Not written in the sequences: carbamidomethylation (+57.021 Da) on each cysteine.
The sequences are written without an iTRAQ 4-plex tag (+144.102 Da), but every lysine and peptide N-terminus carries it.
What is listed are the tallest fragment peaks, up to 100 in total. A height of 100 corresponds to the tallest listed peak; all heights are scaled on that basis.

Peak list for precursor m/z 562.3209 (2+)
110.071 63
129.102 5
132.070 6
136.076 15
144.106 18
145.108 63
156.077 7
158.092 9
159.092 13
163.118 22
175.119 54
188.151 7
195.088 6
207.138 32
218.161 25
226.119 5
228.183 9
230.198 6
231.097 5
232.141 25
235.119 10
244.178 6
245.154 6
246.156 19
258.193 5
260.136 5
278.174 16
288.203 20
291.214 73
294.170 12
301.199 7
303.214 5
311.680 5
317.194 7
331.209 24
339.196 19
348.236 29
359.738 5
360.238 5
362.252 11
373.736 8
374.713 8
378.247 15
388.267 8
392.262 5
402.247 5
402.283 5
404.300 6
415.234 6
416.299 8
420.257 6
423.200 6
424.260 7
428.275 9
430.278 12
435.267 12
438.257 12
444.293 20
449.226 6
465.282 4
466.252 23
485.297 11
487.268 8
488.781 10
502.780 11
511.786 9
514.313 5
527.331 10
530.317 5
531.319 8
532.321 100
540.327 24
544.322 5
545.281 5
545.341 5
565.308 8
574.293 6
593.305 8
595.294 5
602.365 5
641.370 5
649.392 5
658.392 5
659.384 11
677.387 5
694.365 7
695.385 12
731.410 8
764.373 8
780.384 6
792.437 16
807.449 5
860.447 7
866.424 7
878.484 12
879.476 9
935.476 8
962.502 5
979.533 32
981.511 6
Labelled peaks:
- 175.119: y1
- 232.141: y2
- 466.252: y4
- 595.294: y5
- 694.365: y6
- 807.449: y7
- 878.484: y8
- 246.156: b1
- 317.194: b2
- 430.278: b3
- 658.392: b5
- 158.092: y1-NH3
- 449.226: y4-NH3
- 218.161: a1
- 402.283: a3
- 110.071: imm(H)
- 145.108: tag ion
Putative IDs:
* TALVEPHGR | 0.99
Formula: C46[13C]3H82N15[15N]O14 | Calculated mass: 1122.6267 Da | Bonds covered: 7 of 8 | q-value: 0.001 | Protein: Serine hydroxymethyltransferase, cytosolic (Shmt1, P50431) | Species: Mus musculus

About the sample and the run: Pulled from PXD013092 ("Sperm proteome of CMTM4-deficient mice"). The biological source of the sample is Mus musculus. Conditions of this sample: material: sperm; itraq mix: Cmtm4 knockout and wild type. The digestion used trypsin. These spectra were measured on Q Exactive.